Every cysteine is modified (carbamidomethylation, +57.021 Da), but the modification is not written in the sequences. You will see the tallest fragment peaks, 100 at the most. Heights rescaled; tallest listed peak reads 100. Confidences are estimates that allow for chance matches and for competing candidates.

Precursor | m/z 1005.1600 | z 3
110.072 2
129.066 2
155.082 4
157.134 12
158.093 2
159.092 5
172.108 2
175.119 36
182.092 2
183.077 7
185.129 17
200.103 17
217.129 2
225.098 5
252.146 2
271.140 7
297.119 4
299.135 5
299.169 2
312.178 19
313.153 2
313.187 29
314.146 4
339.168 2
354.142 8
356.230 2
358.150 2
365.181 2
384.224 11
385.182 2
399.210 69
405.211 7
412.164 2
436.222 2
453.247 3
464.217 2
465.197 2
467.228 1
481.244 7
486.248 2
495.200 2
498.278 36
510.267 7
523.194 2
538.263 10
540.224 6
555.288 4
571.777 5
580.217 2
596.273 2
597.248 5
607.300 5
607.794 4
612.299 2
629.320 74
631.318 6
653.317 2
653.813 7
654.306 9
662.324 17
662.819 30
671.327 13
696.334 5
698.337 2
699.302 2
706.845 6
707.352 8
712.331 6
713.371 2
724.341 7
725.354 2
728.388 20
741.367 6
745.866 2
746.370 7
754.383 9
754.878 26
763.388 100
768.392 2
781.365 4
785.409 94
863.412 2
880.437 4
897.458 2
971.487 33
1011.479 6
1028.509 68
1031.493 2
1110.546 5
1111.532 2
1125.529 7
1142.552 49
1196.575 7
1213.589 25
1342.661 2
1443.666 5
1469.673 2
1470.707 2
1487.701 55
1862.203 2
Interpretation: [Carbamyl]-QIGSVTEAIQ[Deamidated]ACKLAQENGWGVMVSHR, medium or [Carbamyl]-QIGSVTEAIQACKLAQ[Deamidated]ENGWGVMVSHR, very low or [Carbamyl]-QIGSVTEAIQACKLAQENGWGVMVSHR picked at isotope +1, very low
From protein: Gamma-enolase (ENO2, P09104); Position in protein: 346-372; Measured neutral mass: 3012.458 Da
Ion assignments under the best match: [(175.12, "y1"), (312.18, "y2"), (399.21, "y3"), (498.28, "y4"), (728.39, "y6"), (785.41, "y7"), (971.49, "y8"), (486.25, "y8 2+"), (1028.51, "y9"), (571.78, "y10 2+"), (629.32, "b6"), (158.09, "y1-NH3"), (1011.48, "y9-NH3"), (510.27, "b5-H2O"), (612.30, "b6-NH3"), (706.85, "b13-H2O 2+"), (763.39, "b14-H2O 2+"), (157.13, "internal AI-CO"), (172.11, "internal AQ-CO"), (185.13, "internal AI"), (200.10, "internal AQ"), (225.10, "internal SH"), (313.19, "internal LAQ"), (358.15, "internal NGW"), (110.07, "immonium H"), (159.09, "immonium W"), (707.35, "b13-H2O 2+ isotope")]

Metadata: Organism of origin: Homo sapiens. Fragmentation technique: HCD.